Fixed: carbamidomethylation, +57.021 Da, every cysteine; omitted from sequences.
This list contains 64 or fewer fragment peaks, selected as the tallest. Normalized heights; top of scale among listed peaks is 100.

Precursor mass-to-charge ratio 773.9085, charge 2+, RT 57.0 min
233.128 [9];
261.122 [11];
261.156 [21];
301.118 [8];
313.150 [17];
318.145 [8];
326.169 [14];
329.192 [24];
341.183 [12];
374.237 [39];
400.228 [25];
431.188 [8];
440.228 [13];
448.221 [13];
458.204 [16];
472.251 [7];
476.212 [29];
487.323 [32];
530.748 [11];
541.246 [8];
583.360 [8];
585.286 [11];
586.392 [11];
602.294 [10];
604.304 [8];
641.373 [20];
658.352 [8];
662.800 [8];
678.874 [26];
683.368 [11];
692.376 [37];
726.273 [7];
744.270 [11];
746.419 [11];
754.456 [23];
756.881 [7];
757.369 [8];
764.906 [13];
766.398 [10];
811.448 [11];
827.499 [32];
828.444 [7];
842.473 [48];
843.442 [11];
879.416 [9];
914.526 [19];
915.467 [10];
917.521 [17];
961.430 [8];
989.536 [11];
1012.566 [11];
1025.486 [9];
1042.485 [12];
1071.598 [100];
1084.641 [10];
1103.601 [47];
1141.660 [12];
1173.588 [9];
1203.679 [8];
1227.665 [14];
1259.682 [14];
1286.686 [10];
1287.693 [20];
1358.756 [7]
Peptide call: YPGGTPMAWVILNK - 99%
Formula: C73H111N17O18S; Intensity explained: 41%; Residues the ladder does not order: G4-T5, P6-W9, N13-K14
Peak annotations:
1071.598: y9+
374.237: y3+
692.376: y13++
487.323: y4+
476.212: b5+
261.156: y2+
313.150: int(PGGT)
458.204: b5-H2O+
764.906: prec-H2O++
448.221: a5+
1042.485: b10-H2O+
683.368: y13-H2O++
261.122: b2+
586.392: y5+
585.286: int(PMAWV)
1286.686: y12+
1173.588: b11+
233.128: a2+
961.430: b9+
541.246: int(PGGTPM)
318.145: b3+

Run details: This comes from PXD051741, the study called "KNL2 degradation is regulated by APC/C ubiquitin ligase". Organism: Arabidopsis thaliana. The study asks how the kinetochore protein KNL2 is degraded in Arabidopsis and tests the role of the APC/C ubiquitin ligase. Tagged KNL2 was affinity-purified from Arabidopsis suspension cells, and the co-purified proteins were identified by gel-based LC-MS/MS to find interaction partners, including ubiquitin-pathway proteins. Conditions of this sample: extract: IgG bead affinity purification, in-gel tryptic digest. Enzymatic digestion was performed using trypsin. Acquisition instrument: maXis.